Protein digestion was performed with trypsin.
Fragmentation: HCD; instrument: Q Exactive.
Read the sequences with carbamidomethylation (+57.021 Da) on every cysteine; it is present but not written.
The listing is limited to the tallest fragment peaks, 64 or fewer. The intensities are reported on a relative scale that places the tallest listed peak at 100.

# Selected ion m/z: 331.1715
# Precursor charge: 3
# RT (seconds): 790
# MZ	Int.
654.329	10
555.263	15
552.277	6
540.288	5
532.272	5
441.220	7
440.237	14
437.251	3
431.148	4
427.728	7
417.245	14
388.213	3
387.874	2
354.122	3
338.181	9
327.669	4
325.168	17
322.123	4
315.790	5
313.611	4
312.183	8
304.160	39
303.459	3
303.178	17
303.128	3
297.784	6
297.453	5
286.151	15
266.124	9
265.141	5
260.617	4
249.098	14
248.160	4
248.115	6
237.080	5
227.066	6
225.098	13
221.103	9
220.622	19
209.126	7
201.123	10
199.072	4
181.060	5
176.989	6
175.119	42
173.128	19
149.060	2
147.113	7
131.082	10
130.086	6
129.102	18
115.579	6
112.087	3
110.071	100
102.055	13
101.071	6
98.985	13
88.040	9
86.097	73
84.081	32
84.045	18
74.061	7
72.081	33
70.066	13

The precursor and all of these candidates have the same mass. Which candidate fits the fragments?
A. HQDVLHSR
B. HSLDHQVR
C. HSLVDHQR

HSLVDHQR, choice C. Number of matched b and y ions: 3 for A, 6 for B and 12 for C.

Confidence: fairly confident, 90%
Peak labels: 72.081 = V immonium | 84.045 = Q-NH3 immonium | 86.097 = L/I immonium | 88.040 = D immonium | 101.071 = Q immonium | 110.071 = H immonium | 112.087 = R-NH3 immonium | 173.128 = int. SL-CO | 175.119 = y1+ | 201.123 = int. SL | 220.622 = y3++ | 225.098 = b2+ | 266.124 = int. HQ | 286.151 = y2-NH3+ | 303.178 = y2+ | 325.168 = p-H2O+++ | 327.669 = y5++ | 338.181 = b3+ | 427.728 = y7++ | 437.251 = b4+ | 440.237 = y3+ | 552.277 = b5+ | 555.263 = y4+ | 654.329 = y5+